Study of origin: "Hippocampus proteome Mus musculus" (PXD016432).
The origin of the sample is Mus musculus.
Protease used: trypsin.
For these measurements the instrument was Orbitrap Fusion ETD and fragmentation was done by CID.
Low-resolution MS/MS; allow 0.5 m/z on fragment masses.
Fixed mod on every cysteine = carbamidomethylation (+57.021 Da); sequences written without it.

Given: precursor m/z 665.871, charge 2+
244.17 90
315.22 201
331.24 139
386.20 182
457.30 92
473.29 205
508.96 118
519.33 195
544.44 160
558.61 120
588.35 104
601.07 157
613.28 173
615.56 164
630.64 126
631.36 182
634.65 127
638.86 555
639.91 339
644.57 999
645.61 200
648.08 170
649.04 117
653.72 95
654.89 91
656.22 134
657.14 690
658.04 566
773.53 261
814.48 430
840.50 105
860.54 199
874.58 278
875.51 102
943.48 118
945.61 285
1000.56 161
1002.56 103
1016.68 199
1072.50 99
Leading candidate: (carb)-SLAAATGKQELAK, high, 90%
Modifications: carbamylation on the N-terminus
Share of listed intensity explained: 39%
Protein: Somatostatin (Sst, P60041)
Protein positions: 38-50
Species: Mus musculus
Residues whose order the peaks leave open: G7-K8, Q9-E10, L11-K13
Fragment ions: y(3) +LAK 331.24; y(5) +QE 588.35; y(7) +GK 773.53; y(8) +T 874.58; y(9) +A 945.61; y(9)++ 473.29; y(10) +A 1016.68; y(10)++ 508.96; y(11)++ +A 544.44; y(12)++ +L 601.07; b(2) +(carb)-SL 244.17; b(3) +A 315.22; b(4) +A 386.20; b(5) +A 457.30; b(10) 1000.56; precursor-H2O++ 657.14; y(8) 13C 875.51